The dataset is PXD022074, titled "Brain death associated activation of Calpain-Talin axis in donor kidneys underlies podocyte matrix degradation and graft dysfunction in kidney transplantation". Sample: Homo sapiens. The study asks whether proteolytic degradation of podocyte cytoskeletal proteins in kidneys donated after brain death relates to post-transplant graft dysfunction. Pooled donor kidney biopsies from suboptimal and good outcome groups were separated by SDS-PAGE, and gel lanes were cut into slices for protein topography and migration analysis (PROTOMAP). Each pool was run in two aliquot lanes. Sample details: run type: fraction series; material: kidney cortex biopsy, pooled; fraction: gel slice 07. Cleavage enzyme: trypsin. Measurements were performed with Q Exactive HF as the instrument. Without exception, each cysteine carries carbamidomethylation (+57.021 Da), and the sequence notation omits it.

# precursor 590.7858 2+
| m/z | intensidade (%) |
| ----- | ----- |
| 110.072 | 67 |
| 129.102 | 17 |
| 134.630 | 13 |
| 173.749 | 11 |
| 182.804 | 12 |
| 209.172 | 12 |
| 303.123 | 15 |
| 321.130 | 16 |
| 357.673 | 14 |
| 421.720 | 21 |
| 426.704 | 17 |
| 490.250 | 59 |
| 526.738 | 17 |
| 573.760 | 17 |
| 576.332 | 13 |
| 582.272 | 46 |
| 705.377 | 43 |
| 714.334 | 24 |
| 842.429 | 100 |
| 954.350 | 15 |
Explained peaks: Imm-H at 110.072 | y1-H2O at 129.102 | b5^2 at 303.123 | b3-H2O at 321.130 | y6^2 at 421.720 | y7^2 at 490.250 | y4 at 576.332 | parent-NH3^2 at 582.272 | y5 at 705.377 | y6 at 842.429
Top candidate: NSHHECIRK, 0.99
Mods: only the fixed ones
Share of listed intensity explained: 72%
Source protein: Ankycorbin (RAI14, Q9P0K7)
Protein positions: 96-104
Taxon: Homo sapiens
Order taken from the database: N1-S2, C6-K9